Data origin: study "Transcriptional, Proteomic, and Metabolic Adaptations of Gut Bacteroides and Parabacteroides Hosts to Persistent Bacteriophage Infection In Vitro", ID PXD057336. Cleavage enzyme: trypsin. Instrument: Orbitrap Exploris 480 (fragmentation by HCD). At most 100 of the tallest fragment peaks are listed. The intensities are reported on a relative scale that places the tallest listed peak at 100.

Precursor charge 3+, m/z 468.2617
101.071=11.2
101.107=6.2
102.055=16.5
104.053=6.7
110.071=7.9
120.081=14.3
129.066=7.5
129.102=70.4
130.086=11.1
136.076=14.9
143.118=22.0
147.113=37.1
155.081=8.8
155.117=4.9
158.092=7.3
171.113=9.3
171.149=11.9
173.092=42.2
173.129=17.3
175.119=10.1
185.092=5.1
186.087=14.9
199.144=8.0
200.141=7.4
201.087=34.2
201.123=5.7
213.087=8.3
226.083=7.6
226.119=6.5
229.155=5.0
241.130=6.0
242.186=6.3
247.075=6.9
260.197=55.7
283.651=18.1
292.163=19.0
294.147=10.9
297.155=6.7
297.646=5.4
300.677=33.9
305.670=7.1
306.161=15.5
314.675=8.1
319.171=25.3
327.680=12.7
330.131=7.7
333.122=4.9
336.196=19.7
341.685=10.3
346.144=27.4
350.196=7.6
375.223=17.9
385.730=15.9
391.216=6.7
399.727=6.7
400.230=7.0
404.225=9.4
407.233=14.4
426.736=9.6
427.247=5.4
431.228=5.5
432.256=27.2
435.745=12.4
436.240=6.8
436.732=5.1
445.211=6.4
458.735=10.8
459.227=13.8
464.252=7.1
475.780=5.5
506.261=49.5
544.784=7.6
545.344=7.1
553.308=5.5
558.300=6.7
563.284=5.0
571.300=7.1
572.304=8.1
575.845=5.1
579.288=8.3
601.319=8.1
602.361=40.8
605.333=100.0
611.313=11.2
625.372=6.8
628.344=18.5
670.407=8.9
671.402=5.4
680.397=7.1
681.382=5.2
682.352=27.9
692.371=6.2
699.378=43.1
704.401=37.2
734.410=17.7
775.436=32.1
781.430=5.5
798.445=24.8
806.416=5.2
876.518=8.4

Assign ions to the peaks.
y1 (147.11) | y2 (260.20) | y3 (375.22) | y4 (506.26) | y5 (605.33) | y6 (704.40) | y7 (775.44) | b2++ (129.10) | b6 (628.34) | b6++ (314.68) | b7 (699.38) | b7++ (350.20) | b8 (798.45) | b8++ (399.73) | y1-NH3 (130.09) | y2-H2O (242.19) | b6-NH3 (611.31) | b6-H2O++ (305.67) | b6-NH3++ (306.16) | b7-NH3 (682.35) | b8-NH3++ (391.22) | b11-H2O++ (563.28) | a1 (101.11) | AV-CO internal (143.12) | AV internal (171.11) | VV-CO internal (171.15) | VV internal (199.14) | MD internal (247.08) | VMD internal (346.14) | VVMD internal (445.21) | VMDL internal (459.23) | Imm-E (102.06) | Imm-M (104.05)

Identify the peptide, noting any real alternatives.
KKENGAAVVMDLK
ID confidence: very high
Looks chimeric with: AGGM(ox)GLISGR, 2+, precursor 467.74. Ions: b2 (129.07) | y1 (175.12) | b3 (186.09) | y3 (319.17) | b4 (333.12) | y4 (432.26) | y5 (545.34) | y6 (602.36) | y8 (806.42)